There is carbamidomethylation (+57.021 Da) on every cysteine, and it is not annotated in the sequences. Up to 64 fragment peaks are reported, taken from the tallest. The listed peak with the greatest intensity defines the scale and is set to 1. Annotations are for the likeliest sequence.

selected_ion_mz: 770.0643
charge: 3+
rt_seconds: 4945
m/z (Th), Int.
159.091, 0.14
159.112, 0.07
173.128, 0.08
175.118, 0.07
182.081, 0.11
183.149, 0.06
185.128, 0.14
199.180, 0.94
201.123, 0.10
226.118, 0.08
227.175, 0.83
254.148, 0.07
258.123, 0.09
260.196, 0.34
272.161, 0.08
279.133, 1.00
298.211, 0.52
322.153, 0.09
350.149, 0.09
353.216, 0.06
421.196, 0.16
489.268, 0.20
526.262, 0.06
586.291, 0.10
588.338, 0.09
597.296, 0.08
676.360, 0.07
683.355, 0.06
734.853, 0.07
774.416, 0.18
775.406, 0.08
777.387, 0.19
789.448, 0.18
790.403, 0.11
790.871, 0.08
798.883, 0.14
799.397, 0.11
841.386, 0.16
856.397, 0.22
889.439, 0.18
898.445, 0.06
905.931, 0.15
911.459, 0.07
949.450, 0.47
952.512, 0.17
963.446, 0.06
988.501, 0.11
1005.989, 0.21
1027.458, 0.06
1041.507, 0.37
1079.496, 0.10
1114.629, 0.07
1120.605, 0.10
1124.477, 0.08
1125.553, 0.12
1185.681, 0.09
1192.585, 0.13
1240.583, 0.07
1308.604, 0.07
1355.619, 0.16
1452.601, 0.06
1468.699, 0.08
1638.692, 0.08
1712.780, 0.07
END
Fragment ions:
260.196: y2 +IK
489.268: y4 +ND
588.338: y5 +V
774.416: y6 +W
889.439: y7 +D
988.501: y8 +V
1240.583: y10 +DH
1355.619: y11 +D
1468.699: y12 +L
734.853: y12(2+)
798.883: y13(2+) +Q
856.397: y14(2+) +D
905.931: y15(2+) +V
949.450: y16(2+) +S
1005.989: y17(2+) +L
1041.507: y18(2+) +A
227.175: b2 +LL
298.211: b3 +A
199.180: a2
173.128: int(LS-CO)
185.128: int(LA)
201.123: int(LS)
254.148: int(ALS-H2O)
272.161: int(ALS)
159.091: immonium W
Interpretation: LLALSVDQLDDHVDWVNDIK, probability 99%
Elemental formula: C103H162N26O34; Calculated mass: 2307.1747 Da; Precursor mass error: -1.6 ppm; Bonds covered: 15 of 19; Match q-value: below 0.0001; Precursor neutral mass: 2307.171 Da; Order not fixed by the main ion series: D11-H12, N17-D18, I19-K20

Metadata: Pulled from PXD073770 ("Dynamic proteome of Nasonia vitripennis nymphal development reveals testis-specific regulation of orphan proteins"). Organism of origin: Nasonia vitripennis. Enzyme used for proteolysis: trypsin. Instrument for these spectra: Q Exactive HF.